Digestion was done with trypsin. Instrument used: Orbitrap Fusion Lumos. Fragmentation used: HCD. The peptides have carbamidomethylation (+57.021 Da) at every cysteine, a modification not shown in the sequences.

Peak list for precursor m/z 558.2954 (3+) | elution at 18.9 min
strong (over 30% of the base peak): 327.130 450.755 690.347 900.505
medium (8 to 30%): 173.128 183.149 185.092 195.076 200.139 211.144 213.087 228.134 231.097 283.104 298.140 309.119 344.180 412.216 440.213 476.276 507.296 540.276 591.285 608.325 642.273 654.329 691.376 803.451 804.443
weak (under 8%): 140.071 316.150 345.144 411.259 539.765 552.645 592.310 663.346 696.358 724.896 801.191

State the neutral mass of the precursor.
Neutral mass: 1671.864 Da; formula: (m/z − 1.00728) × 3.

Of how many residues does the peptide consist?
The peptide is 15 residues long.

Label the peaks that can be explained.
y4	476.276
y7	803.451
y8	900.505
y8^2+	450.755
y9^2+	507.296
y11^2+	608.325
b2	231.097
b3	345.144
b2-H2O	213.087
b3-H2O	327.130
b4-H2O	440.213
b6-H2O	642.273
int(LP-CO)	183.149
int(NL-CO)	200.139
int(LP)	211.144
int(NL)	228.134
int(LDS-H2O)	298.140
int(LDS)	316.150
int(SLPL)	411.259
int(PLVDTH)	663.346

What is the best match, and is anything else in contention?
1) ETNLDSLPLVDTHSK[Label:2H(4)] (confidence 99%)

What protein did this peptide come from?
Vimentin (VIM, P08670), residues 425 to 439.

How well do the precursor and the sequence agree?
The computed m/z is 558.2945; the error is therefore +1.6 ppm.

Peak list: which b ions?
b2 and b3.